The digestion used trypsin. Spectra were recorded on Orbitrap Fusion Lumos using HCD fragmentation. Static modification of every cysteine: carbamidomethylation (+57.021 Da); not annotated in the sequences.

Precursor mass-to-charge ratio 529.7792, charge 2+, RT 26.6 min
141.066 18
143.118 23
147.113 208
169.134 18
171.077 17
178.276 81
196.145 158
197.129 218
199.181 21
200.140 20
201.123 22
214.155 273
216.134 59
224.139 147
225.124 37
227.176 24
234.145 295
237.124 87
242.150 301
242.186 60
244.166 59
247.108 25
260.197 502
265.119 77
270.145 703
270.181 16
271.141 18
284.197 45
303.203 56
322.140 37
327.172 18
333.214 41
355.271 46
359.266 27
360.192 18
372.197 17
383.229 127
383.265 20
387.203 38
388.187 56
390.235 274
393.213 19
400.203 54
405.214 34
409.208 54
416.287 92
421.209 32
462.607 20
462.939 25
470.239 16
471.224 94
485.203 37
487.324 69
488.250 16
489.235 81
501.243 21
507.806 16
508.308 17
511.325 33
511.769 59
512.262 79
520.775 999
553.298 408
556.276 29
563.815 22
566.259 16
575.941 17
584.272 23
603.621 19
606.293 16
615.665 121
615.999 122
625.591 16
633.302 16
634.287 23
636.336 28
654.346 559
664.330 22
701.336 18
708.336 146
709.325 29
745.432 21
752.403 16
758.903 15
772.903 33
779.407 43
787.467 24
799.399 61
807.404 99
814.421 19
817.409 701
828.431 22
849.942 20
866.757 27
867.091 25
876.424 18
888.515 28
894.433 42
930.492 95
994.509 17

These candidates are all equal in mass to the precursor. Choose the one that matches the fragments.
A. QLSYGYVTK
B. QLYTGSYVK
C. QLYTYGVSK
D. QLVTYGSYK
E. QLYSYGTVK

Answer: C

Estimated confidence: near certain
Explained peaks: y1+ (147.113), a2+ (214.155), y2-H2O+ (216.134), b2-H2O+ (224.139), b2-NH3+ (225.124), y2+ (234.145), internal-YT-CO (237.124), b2+ (242.150), internal-YT-H2O (247.108), internal-YT (265.119), internal-TYG (322.140), y3+ (333.214), b3-H2O+ (387.203), b3-NH3+ (388.187), y4+ (390.235), y7-H2O++ (400.203), b3+ (405.214), y7++ (409.208), internal-TYGV (421.209), internal-YTYG (485.203), b4-H2O+ (488.250), b4-NH3+ (489.235), prec-H2O++ (520.775), y5+ (553.298), y6-H2O+ (636.336), y6+ (654.346), b6-H2O+ (708.336), b6-NH3+ (709.325), y7-H2O+ (799.399), b7-H2O+ (807.404), y7+ (817.409), b8-H2O+ (894.433), y8+ (930.492)